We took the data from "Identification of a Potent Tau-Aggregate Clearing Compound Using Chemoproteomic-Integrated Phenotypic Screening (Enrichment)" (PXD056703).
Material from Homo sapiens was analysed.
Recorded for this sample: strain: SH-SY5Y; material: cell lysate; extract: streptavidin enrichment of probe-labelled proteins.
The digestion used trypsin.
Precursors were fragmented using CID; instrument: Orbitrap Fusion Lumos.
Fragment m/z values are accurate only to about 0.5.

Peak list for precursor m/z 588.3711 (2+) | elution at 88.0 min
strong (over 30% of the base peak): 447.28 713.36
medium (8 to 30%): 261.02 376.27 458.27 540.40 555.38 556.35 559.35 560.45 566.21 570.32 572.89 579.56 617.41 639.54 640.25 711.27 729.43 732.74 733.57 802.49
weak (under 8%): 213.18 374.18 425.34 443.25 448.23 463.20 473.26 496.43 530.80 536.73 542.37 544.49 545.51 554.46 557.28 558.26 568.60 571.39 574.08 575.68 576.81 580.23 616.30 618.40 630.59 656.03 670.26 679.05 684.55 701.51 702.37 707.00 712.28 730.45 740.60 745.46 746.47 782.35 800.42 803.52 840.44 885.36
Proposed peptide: LFLGQGLAK(tmt), 99%
Molecular formula: C53[13C]4H95N12[15N]O13 | Calculated monoisotopic mass: 1174.7277 Da | Precursor mass error: -0.0 ppm | Explained intensity: 38% | Cleavages seen: 7 of 8 | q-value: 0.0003 | Order not shown by the fragments: L1-F2
Peak identities:
b2: 261.02
b3: 374.18
y1: 376.27
y2: 447.28
y2 13C: 448.23
y7++: 458.27
b5: 559.35
y3: 560.45
precursor-H2O++: 579.56
b6: 616.30
y4: 617.41
y4 13C: 618.40
b7: 729.43
b7 13C: 730.45
y5: 745.46
b8: 800.42
y6: 802.49
y6 13C: 803.52